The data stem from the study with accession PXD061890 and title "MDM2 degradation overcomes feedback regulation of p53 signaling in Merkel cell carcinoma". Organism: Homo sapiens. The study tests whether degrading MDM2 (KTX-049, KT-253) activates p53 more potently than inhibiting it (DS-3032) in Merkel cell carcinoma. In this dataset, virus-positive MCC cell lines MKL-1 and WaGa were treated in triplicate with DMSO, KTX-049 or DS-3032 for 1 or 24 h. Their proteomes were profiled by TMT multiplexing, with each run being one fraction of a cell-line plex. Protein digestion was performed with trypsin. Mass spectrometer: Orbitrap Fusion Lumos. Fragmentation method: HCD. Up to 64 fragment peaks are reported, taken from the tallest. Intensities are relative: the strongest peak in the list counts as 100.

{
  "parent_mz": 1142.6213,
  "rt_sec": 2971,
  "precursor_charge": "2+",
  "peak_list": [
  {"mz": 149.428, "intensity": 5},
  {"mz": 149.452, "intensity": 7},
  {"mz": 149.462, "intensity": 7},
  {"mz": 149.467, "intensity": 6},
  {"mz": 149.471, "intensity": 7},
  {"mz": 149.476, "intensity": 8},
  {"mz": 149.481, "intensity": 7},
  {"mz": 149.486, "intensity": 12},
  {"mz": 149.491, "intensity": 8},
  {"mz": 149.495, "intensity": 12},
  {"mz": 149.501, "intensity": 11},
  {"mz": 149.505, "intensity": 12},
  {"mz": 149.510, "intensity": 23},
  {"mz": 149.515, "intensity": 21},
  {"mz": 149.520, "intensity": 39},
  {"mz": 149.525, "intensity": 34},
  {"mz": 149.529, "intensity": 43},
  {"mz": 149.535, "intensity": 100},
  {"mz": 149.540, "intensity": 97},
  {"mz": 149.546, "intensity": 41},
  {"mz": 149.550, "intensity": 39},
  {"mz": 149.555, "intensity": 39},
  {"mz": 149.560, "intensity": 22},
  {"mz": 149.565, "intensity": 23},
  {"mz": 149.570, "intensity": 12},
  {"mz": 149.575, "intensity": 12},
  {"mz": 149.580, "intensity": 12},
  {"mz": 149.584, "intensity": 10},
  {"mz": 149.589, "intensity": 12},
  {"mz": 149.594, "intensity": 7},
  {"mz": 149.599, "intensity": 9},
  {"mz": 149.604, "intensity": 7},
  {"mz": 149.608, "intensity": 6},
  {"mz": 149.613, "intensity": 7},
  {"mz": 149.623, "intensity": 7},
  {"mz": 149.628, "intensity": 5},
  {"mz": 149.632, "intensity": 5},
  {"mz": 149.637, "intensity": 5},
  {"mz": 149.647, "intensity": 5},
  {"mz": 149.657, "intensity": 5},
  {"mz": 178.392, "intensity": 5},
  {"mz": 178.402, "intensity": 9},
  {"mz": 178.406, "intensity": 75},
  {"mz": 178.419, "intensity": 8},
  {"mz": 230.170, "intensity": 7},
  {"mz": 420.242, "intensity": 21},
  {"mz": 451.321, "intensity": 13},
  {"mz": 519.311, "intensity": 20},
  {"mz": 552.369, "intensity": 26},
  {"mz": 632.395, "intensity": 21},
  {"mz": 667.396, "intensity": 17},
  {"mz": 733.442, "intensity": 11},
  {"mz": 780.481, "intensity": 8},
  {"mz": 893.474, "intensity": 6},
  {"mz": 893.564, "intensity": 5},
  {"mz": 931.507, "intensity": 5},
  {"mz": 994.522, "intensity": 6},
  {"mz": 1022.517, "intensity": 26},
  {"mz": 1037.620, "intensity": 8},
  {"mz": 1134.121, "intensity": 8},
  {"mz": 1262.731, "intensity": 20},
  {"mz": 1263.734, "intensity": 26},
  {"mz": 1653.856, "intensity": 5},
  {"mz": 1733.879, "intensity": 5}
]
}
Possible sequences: {"[TMTpro]-DVITC[Carbamidomethyl]EPQGSLIDTK[TMTpro]": 0.99}
Elemental formula: C86[13C]14H168N20[15N]4O33S
Monoisotopic mass: 2283.2277 Da
Bonds covered: 12 of 14
Protein: Mediator of RNA polymerase II transcription subunit 12 (MED12, Q93074)
Residues whose order the peaks leave open: P7-Q8, G9-S10
Annotated peaks:
420.242 → b1
451.321 → y1
519.311 → b2
552.369 → y2
632.395 → b3
667.396 → y3
733.442 → b4
780.481 → y4
893.474 → b5
893.564 → y5
994.522 → a6
1022.517 → b6
1037.620 → y7
1262.731 → y9
1263.734 → y9 iso1